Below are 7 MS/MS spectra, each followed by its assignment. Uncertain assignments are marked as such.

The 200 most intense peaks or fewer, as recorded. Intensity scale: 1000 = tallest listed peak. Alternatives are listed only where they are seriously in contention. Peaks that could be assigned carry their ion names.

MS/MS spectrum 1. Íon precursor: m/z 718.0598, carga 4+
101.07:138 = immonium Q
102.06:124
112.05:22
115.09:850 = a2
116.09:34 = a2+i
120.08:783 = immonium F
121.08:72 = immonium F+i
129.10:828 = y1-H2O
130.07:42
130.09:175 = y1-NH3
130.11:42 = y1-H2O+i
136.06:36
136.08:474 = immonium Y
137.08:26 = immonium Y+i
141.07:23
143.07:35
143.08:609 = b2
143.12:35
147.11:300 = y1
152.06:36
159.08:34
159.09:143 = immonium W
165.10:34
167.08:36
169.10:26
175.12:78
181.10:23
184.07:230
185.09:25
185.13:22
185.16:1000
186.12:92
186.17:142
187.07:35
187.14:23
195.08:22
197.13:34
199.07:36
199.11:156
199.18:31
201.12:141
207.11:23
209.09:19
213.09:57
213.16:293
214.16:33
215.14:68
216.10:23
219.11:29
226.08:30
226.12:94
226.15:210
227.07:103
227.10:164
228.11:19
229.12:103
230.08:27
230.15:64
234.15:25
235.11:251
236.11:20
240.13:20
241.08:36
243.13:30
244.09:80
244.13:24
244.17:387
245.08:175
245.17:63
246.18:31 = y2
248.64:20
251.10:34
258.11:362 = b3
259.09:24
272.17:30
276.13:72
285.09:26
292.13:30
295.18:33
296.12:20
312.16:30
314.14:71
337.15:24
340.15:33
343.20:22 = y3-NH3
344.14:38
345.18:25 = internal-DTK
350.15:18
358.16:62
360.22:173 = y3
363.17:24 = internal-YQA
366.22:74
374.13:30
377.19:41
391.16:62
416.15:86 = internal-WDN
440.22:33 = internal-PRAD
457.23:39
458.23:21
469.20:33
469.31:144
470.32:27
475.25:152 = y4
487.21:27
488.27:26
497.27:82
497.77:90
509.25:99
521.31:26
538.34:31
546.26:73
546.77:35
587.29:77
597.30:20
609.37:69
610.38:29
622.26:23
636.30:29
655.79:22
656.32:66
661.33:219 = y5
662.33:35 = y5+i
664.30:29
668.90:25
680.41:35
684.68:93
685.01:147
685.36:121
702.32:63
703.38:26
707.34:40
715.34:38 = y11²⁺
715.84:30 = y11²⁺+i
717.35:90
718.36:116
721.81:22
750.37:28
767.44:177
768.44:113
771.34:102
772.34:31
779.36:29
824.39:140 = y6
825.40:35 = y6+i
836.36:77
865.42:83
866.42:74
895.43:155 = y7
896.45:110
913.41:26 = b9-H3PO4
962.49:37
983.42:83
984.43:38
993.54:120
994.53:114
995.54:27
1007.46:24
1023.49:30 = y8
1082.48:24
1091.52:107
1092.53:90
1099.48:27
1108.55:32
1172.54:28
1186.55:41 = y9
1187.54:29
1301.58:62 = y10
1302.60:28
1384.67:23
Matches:
1. AADFPRADS[Phospho]PDDTKDYQAYWDNVK as its M+1 isotope	confident, 98%
Explained intensity: 40%
Measured neutral mass: 2868.210 Da (M+1 peak)
Order taken from the database: F4-T13

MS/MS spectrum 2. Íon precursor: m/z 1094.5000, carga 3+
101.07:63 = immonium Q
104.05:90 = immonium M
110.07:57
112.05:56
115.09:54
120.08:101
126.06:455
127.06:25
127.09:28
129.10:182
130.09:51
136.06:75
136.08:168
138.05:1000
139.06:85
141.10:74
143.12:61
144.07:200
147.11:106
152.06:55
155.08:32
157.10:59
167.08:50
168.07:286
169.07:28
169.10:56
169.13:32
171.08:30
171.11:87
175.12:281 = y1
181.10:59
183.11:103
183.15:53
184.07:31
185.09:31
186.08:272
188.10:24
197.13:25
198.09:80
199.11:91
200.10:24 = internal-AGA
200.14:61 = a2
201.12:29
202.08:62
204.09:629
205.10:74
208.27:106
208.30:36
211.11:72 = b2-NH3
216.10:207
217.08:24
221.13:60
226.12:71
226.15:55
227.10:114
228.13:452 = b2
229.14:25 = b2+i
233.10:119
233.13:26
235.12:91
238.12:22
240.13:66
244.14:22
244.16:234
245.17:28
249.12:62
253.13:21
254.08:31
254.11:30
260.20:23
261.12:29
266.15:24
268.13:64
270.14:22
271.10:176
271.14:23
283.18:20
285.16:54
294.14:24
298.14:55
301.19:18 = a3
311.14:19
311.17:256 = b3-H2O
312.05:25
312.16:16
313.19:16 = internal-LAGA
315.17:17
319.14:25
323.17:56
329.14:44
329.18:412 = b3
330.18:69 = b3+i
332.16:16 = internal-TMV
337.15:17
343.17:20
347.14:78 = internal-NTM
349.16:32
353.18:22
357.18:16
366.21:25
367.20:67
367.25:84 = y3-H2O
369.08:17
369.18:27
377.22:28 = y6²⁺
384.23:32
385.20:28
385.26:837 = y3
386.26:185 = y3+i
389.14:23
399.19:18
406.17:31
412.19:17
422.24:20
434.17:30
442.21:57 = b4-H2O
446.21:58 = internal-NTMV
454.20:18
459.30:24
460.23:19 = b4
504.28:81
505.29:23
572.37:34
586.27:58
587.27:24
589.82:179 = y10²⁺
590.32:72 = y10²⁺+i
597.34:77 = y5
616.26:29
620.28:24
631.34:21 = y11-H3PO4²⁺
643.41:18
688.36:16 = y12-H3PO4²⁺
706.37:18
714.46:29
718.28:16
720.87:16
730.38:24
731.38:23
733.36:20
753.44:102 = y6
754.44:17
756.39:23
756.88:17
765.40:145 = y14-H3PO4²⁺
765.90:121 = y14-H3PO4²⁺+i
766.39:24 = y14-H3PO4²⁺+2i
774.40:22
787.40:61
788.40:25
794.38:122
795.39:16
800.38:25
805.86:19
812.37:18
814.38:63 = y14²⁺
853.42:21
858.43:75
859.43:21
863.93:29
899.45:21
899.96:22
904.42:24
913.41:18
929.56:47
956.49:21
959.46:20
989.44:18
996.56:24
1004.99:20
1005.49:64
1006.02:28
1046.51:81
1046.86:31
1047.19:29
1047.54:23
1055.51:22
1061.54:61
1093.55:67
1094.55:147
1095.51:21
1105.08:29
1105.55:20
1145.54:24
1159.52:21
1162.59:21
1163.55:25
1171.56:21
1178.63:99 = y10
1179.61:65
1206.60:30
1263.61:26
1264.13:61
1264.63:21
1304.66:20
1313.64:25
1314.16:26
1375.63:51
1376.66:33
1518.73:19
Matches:
1. INTMVDSDAQVLAGAS[Phospho]PGNT[Phospho]PVNDRPDPLR as its M+1 isotope	likely, 75%
2. INTMVDS[Phospho]DAQVLAGASPGNT[Phospho]PVNDRPDPLR as its M+1 isotope	unlikely, 15%
Measured neutral mass: 3280.478 Da (M+1 peak)

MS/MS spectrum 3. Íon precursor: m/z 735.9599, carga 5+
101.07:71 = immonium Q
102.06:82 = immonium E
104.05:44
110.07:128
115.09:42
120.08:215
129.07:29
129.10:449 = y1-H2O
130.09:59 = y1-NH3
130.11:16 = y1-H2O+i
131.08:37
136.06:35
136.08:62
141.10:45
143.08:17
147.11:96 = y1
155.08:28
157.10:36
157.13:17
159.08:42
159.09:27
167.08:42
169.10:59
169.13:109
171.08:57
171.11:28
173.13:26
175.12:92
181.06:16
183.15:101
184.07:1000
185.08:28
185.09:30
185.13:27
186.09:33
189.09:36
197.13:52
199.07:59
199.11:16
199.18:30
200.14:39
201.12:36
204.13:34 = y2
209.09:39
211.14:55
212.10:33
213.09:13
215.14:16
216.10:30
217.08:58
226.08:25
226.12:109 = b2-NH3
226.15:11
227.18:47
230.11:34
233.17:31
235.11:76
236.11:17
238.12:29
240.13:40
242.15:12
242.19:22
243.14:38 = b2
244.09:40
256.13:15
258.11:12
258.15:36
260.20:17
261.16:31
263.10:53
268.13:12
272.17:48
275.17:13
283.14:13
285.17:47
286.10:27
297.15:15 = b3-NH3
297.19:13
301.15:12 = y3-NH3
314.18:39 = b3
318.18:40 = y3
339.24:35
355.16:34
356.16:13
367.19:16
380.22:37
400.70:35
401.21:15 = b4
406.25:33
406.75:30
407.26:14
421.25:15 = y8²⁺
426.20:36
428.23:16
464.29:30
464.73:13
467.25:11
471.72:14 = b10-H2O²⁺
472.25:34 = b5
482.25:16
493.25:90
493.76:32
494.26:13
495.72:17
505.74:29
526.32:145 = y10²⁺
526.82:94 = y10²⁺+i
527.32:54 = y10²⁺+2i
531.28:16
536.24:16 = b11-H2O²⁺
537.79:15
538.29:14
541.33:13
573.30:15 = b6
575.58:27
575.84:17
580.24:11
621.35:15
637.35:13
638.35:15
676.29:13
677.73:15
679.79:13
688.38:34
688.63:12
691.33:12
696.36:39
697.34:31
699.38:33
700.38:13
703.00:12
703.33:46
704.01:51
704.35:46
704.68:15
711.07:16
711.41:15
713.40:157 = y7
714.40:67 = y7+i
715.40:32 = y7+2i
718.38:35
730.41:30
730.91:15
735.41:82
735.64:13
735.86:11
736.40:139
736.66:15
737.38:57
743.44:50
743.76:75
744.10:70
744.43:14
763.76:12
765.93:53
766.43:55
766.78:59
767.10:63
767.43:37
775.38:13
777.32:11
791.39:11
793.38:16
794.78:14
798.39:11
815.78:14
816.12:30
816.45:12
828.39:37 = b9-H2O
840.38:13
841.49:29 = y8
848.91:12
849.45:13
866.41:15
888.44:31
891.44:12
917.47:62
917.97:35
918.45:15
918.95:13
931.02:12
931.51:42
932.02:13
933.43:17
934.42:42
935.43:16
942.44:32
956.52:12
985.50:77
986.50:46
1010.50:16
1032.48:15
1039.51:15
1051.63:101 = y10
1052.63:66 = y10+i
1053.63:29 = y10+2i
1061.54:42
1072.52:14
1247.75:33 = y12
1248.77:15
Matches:
1. NKASATDSANESESAAAKPQEAST[Phospho]PVPIKPQAVNGK as its M+2 isotope	unlikely, 25%
2. NKASATDS[Phospho]ANESESAAAKPQEASTPVPIKPQAVNGK as its M+2 isotope	unlikely, 15%
3. NKASATDSANESESAAAKPQEAS[Phospho]TPVPIKPQAVNGK as its M+2 isotope	unlikely, 10%
4. NKASAT[Phospho]DSANESESAAAKPQEASTPVPIKPQAVNGK as its M+2 isotope	unlikely, 10%
Measured neutral mass: 3674.763 Da (M+2 peak)

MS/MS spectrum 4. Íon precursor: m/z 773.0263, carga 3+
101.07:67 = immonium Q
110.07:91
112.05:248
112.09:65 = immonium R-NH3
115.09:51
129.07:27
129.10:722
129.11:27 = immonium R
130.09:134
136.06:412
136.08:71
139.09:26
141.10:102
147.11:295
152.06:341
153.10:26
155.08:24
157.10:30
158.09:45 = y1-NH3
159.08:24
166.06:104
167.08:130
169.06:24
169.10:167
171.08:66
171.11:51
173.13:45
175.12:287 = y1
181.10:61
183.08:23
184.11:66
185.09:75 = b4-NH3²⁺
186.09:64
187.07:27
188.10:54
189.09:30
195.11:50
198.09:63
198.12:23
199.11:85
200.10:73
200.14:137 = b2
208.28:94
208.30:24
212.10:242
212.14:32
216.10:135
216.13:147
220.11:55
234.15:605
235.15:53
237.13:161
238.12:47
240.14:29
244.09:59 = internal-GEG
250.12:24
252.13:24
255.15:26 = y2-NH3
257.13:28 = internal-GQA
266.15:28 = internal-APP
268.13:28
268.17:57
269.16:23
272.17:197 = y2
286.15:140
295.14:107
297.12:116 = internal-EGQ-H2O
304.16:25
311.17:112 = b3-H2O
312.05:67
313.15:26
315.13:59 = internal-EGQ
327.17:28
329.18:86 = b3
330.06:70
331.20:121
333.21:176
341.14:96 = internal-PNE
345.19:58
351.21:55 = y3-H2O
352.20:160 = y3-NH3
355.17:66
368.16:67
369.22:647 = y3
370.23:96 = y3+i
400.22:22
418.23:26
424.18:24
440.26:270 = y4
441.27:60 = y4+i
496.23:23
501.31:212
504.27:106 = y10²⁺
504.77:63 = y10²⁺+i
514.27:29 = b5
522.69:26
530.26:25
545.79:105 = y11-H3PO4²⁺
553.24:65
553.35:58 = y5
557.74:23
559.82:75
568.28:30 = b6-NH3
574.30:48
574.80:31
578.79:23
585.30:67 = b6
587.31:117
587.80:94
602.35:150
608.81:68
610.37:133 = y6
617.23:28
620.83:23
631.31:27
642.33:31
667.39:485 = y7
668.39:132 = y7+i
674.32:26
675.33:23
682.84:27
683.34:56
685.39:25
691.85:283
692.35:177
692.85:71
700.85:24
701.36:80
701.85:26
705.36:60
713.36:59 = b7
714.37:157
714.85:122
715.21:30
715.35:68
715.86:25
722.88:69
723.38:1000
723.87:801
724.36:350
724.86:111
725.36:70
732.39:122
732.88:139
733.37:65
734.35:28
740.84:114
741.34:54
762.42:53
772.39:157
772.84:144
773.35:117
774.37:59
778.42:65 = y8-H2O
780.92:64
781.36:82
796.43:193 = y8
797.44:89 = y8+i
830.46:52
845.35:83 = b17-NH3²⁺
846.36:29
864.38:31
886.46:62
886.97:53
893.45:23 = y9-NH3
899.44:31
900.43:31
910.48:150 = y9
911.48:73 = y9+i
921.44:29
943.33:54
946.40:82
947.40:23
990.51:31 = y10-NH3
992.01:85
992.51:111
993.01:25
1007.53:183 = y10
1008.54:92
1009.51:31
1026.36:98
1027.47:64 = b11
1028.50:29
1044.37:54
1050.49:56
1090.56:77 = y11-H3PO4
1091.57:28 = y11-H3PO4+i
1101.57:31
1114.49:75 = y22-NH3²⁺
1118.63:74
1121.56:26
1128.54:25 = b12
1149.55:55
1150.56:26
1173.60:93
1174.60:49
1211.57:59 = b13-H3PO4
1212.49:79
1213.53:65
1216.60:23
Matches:
1. AKEGQAQGEGATT[Phospho]PNEGGLAPPR as its M+1 isotope	probable, 90%
2. AKEGQAQGEGAT[Phospho]TPNEGGLAPPR as its M+1 isotope	unlikely, 10%
Explained intensity: 27%
Measured neutral mass: 2316.057 Da (M+1 peak)
Order taken from the database: A1-K2, G4-Q5, G8-A11

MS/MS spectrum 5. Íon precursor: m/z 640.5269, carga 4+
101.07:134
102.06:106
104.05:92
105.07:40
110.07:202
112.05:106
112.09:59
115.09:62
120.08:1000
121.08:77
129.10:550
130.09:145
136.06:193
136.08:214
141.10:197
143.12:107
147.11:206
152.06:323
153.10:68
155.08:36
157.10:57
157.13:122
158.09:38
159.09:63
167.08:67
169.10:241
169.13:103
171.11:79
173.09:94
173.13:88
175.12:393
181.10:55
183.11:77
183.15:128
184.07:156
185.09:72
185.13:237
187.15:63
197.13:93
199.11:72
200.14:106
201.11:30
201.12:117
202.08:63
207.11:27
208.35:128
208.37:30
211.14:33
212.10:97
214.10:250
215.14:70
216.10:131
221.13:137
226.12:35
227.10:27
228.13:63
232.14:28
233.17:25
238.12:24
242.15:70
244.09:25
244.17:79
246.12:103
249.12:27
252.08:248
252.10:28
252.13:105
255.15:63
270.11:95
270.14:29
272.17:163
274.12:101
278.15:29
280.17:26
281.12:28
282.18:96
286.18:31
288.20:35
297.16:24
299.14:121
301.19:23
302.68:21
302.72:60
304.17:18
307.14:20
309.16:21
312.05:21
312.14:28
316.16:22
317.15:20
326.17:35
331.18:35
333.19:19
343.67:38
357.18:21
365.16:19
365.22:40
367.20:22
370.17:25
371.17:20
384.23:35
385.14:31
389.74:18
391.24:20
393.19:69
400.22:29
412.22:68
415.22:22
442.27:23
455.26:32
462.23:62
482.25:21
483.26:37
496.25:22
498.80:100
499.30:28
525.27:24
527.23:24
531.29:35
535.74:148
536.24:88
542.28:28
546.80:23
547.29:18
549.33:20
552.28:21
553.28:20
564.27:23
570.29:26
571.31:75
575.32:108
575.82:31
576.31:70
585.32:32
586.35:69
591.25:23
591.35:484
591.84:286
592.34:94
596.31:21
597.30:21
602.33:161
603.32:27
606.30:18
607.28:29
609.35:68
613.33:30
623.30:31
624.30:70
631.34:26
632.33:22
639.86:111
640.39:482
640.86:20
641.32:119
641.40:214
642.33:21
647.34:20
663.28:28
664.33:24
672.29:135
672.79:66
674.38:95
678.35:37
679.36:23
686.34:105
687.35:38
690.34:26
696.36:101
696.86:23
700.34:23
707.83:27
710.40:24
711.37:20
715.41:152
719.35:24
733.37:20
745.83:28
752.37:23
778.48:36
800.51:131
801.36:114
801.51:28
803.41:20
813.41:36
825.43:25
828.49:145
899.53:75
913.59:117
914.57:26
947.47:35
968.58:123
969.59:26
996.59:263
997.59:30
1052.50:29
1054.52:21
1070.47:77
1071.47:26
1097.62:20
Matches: none found
Measured neutral mass: 2558.078 Da

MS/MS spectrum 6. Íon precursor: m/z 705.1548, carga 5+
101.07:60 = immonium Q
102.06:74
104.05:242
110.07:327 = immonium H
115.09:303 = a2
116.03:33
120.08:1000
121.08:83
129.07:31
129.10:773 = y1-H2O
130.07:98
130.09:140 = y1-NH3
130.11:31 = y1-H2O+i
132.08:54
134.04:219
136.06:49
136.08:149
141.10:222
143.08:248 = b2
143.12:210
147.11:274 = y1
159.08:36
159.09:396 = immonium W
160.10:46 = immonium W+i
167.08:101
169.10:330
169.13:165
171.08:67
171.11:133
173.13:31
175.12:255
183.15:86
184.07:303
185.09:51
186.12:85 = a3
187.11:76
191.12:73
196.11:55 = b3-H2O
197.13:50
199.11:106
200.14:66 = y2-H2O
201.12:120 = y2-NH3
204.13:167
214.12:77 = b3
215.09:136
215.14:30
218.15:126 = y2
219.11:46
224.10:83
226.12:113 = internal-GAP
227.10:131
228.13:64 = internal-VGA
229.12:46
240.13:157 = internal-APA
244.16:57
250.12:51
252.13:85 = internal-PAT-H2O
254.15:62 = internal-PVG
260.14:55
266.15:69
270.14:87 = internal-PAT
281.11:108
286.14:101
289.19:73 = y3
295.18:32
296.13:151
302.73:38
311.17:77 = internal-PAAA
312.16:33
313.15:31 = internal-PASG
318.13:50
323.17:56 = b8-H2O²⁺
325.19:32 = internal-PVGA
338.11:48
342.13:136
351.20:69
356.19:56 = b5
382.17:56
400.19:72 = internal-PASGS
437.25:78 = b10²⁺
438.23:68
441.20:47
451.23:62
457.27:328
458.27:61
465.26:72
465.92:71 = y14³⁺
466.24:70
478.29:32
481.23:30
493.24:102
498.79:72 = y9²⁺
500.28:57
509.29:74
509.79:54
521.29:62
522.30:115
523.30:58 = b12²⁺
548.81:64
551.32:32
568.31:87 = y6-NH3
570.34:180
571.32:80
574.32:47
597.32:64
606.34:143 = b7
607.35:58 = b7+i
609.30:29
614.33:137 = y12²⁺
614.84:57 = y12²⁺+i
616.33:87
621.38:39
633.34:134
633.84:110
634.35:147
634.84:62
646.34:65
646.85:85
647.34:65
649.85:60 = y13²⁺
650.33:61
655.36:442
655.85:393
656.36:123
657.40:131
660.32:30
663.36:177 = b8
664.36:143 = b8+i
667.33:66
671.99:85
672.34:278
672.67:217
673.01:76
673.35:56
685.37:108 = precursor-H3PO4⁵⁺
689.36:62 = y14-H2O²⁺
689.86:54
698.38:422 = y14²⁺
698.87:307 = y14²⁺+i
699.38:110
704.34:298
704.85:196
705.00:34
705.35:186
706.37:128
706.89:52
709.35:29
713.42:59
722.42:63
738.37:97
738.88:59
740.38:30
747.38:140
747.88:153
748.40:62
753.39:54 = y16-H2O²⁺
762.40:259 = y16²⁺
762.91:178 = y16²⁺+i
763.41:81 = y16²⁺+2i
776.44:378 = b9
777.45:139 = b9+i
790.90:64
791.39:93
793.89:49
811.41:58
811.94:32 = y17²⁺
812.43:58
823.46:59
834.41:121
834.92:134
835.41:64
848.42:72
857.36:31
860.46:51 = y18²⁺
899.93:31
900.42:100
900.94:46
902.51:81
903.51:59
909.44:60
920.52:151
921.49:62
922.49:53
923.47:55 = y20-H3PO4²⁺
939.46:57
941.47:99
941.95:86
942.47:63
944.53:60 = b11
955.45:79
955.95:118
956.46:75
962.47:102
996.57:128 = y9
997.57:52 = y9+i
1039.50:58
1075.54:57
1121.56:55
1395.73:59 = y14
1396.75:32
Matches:
1. AAAAAHIGLPATSTWGTGS[Phospho]PVGAPASGSPWKQPAAAK as its M+1 isotope	unlikely, 35%
2. AAAAAHIGLPATS[Phospho]TWGTGSPVGAPASGSPWKQPAAAK as its M+1 isotope	unlikely, 20%
3. AAAAAHIGLPAT[Phospho]STWGTGSPVGAPASGSPWKQPAAAK as its M+1 isotope	unlikely, 15%
4. AAAAAHIGLPATST[Phospho]WGTGSPVGAPASGSPWKQPAAAK as its M+1 isotope	unlikely, 10%
Measured neutral mass: 3520.738 Da (M+1 peak)

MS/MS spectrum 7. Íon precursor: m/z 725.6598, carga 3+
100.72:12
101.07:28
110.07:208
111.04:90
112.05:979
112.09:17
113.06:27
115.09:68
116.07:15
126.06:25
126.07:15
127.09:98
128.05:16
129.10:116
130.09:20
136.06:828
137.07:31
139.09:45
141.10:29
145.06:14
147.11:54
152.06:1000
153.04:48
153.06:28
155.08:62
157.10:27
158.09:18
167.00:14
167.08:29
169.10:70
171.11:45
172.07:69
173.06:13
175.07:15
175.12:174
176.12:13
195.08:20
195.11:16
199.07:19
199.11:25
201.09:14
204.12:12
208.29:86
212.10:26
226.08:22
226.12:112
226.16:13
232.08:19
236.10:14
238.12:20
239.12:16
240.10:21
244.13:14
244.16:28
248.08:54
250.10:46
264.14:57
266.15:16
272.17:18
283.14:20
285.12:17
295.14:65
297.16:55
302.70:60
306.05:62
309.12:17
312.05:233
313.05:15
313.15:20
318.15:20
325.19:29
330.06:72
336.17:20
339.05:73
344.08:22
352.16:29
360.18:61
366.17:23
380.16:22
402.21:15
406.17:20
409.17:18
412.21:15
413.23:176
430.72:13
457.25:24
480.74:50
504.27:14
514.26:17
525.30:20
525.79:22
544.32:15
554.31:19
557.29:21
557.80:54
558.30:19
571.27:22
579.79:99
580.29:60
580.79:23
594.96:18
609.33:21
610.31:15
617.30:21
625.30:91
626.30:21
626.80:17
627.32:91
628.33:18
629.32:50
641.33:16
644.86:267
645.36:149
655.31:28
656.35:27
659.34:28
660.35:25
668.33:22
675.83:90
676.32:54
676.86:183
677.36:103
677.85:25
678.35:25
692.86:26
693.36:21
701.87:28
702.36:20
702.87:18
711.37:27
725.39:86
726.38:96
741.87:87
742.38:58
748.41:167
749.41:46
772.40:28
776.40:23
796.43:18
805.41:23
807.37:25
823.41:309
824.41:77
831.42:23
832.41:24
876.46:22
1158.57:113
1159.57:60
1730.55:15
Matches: no reliable match
Measured neutral mass: 2173.958 Da

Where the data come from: The sample originates from Neurospora crassa. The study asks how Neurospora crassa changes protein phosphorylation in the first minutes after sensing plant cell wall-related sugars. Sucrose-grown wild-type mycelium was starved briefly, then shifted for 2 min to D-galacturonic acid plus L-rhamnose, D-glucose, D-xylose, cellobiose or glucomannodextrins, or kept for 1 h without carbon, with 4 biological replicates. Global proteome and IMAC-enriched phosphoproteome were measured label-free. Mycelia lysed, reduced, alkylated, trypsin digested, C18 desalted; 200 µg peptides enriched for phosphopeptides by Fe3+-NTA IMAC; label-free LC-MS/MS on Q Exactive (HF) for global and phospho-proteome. Peptides were generated by digestion with trypsin.